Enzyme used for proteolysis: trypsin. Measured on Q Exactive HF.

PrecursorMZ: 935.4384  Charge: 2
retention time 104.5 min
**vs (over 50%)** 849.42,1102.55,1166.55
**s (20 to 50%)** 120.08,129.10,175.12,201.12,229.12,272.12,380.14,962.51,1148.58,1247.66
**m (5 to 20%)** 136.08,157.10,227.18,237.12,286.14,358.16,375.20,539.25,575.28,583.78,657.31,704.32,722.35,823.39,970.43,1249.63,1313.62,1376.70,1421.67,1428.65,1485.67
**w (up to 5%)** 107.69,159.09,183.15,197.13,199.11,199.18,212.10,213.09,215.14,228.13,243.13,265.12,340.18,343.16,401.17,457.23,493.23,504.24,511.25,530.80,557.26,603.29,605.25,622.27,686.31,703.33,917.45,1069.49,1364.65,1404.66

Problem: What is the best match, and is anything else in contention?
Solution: GVDLGDFPVM(ox)TFAEAER, very high

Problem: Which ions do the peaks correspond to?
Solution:
- 1102.55: y10-CH4SO
- 1166.55: y10
- 272.12: b3
- 175.12: y1
- 120.08: imm. F
- 129.10: a2
- 1313.62: y11
- 583.78: y10^2
- 1485.67: y13
- 1421.67: y13-CH4SO
- 1249.63: y11-CH4SO
- 970.43: y8
- 157.10: b2
- 704.32: b7
- 657.31: y11^2
- 375.20: y3
- 575.28: y5
- 722.35: y6
- 823.39: y7
- 286.14: int DLG
- 1428.65: y12
- 539.25: b6-H2O
- 401.17: int DLGD
- 1069.49: y9
- 686.31: b7-H2O
- 1364.65: y12-CH4SO
- 557.26: b6
- 504.24: y4

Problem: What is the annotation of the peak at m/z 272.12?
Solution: Peak m/z 272.12 -> b3: the first 3 residues (GVD), charge 1+.

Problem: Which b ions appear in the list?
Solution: b2, b3, b6 and b7.